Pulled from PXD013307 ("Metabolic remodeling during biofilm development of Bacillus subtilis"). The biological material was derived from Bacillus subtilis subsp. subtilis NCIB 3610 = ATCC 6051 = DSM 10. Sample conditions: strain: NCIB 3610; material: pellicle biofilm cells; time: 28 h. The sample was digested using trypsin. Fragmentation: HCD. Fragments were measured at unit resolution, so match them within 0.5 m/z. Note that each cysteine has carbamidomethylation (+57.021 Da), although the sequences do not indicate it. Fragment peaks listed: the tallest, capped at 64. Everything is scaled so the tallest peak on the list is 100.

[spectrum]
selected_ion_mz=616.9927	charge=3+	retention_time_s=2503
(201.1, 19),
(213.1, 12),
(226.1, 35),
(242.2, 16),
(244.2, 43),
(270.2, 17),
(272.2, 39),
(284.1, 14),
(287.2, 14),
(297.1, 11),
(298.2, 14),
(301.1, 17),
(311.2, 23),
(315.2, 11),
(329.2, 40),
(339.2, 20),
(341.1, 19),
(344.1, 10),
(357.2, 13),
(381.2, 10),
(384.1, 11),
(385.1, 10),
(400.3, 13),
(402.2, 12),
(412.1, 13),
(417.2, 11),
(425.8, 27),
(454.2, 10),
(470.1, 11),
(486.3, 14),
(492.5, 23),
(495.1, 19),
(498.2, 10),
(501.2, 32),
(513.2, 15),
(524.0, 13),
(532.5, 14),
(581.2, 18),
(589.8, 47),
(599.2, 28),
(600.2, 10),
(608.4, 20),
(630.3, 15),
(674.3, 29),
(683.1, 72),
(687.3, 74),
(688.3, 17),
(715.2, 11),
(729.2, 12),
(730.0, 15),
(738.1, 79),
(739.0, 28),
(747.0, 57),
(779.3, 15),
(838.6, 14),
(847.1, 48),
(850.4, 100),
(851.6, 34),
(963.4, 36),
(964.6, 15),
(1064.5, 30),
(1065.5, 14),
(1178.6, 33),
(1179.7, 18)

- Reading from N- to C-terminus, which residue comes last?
  R, that is, arginine.

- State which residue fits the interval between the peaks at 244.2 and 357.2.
  Spacing 113.0 -> leucine or isoleucine (L/I), residue mass 113.1.

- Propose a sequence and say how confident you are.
  GVSIQWNTLYGETKPR (99%)

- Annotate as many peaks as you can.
  226.1	b3-H2O
244.2	b3
272.2	y2
339.2	b4-H2O
344.1	y6(2+)
357.2	b4
400.3	y3
425.8	y7(2+)
501.2	y4
589.8	y10(2+)
630.3	y5
683.1	y11(2+)
687.3	y6
688.3	y6 M+1
747.0	y12(2+)
847.1	y14(2+)
850.4	y7
963.4	y8
964.6	y8 M+1
1064.5	y9
1065.5	y9 M+1
1178.6	y10
1179.7	y10 M+1

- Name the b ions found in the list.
  b3 and b4.